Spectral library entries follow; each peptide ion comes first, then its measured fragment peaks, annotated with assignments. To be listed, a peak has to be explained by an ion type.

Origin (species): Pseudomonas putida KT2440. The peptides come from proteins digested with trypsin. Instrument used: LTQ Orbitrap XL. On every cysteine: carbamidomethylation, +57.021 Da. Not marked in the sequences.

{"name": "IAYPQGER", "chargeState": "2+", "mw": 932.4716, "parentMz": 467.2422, "msms": [
  {"mz": 749.352, "rel": 3, "label": "y6"},
  {"mz": 586.293, "rel": 14, "label": "y5"},
  {"mz": 304.161, "rel": 22, "label": "y2"},
  {"mz": 293.650, "rel": 7, "label": "y5^2+"},
  {"mz": 185.128, "rel": 5, "label": "b2"},
  {"mz": 175.118, "rel": 9, "label": "y1"},
  {"mz": 157.133, "rel": 4, "label": "a2"},
  {"mz": 136.075, "rel": 15, "label": "imm(Y)"},
  {"mz": 102.055, "rel": 5, "label": "imm(E)"},
  {"mz": 86.097, "rel": 100, "label": "imm(L/I)"},
  {"mz": 70.066, "rel": 2, "label": "imm(P)"}
]}
Conf.: 98%

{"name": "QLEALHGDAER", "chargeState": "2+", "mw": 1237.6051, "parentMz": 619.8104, "msms": [
  {"mz": 997.464, "rel": 25, "label": "y9"},
  {"mz": 868.426, "rel": 9, "label": "y8"},
  {"mz": 797.391, "rel": 8, "label": "y7"},
  {"mz": 749.387, "rel": 19, "label": "b7"},
  {"mz": 684.302, "rel": 40, "label": "y6"},
  {"mz": 611.299, "rel": 100, "label": "p-17^2+"},
  {"mz": 610.802, "rel": 57, "label": "p-18^2+"},
  {"mz": 547.245, "rel": 33, "label": "y5"},
  {"mz": 425.198, "rel": 4, "label": "b4-17"},
  {"mz": 375.196, "rel": 14, "label": "y3"},
  {"mz": 354.164, "rel": 8, "label": "b3-17"},
  {"mz": 342.656, "rel": 15, "label": "y6^2+"},
  {"mz": 214.153, "rel": 15, "label": "a2"},
  {"mz": 175.118, "rel": 30, "label": "y1"},
  {"mz": 110.071, "rel": 18, "label": "imm(H)"}
]}
Conf.: 99%

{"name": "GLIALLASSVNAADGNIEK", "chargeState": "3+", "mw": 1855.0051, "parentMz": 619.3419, "msms": [
  {"mz": 1204.568, "rel": 7, "label": "y12"},
  {"mz": 931.448, "rel": 100, "label": "y9"},
  {"mz": 817.400, "rel": 41, "label": "y8"},
  {"mz": 746.362, "rel": 95, "label": "y7"},
  {"mz": 675.330, "rel": 64, "label": "y6"},
  {"mz": 560.306, "rel": 45, "label": "y5"},
  {"mz": 468.316, "rel": 42, "label": "b5"},
  {"mz": 355.233, "rel": 62, "label": "b4"},
  {"mz": 327.237, "rel": 13, "label": "a4"},
  {"mz": 298.212, "rel": 26, "label": "internal LIA"},
  {"mz": 284.197, "rel": 69, "label": "b3"},
  {"mz": 227.175, "rel": 7, "label": "internal LI"},
  {"mz": 199.180, "rel": 7, "label": "internal LI-28"},
  {"mz": 185.128, "rel": 59, "label": "internal IA"},
  {"mz": 171.113, "rel": 27, "label": "b2"},
  {"mz": 157.133, "rel": 28, "label": "internal IA-28"},
  {"mz": 143.118, "rel": 53, "label": "a2"},
  {"mz": 129.103, "rel": 6, "label": "y1-18"}
]}
Conf.: 99%

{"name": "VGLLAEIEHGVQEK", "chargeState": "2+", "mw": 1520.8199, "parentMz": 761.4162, "msms": [
  {"mz": 1252.658, "rel": 15, "label": "y11"},
  {"mz": 1139.565, "rel": 100, "label": "y10"},
  {"mz": 1068.530, "rel": 57, "label": "y9"},
  {"mz": 939.481, "rel": 38, "label": "y8"},
  {"mz": 826.396, "rel": 25, "label": "y7"},
  {"mz": 697.364, "rel": 26, "label": "y6"},
  {"mz": 626.829, "rel": 31, "label": "y11^2+"},
  {"mz": 560.299, "rel": 26, "label": "y5"},
  {"mz": 270.180, "rel": 95, "label": "b3"},
  {"mz": 258.145, "rel": 29, "label": "y2-18"},
  {"mz": 147.112, "rel": 6, "label": "y1"},
  {"mz": 129.102, "rel": 58, "label": "a2"}
]}
Conf.: 99%

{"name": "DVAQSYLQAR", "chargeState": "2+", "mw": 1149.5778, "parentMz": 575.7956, "msms": [
  {"mz": 936.481, "rel": 38, "label": "y8"},
  {"mz": 865.447, "rel": 25, "label": "y7"},
  {"mz": 737.391, "rel": 77, "label": "y6"},
  {"mz": 650.365, "rel": 15, "label": "y5"},
  {"mz": 487.300, "rel": 13, "label": "y4"},
  {"mz": 424.226, "rel": 4, "label": "y7-18^2+"},
  {"mz": 374.217, "rel": 8, "label": "y3"},
  {"mz": 286.140, "rel": 4, "label": "b3"},
  {"mz": 246.155, "rel": 3, "label": "y2"},
  {"mz": 215.103, "rel": 60, "label": "b2"},
  {"mz": 200.103, "rel": 22, "label": "internal AQ"},
  {"mz": 187.107, "rel": 100, "label": "a2"},
  {"mz": 175.119, "rel": 13, "label": "y1"},
  {"mz": 171.112, "rel": 23, "label": "internal VA"},
  {"mz": 143.118, "rel": 9, "label": "internal VA-28"},
  {"mz": 86.097, "rel": 64, "label": "imm(L/I)"}
]}
Conf.: 99%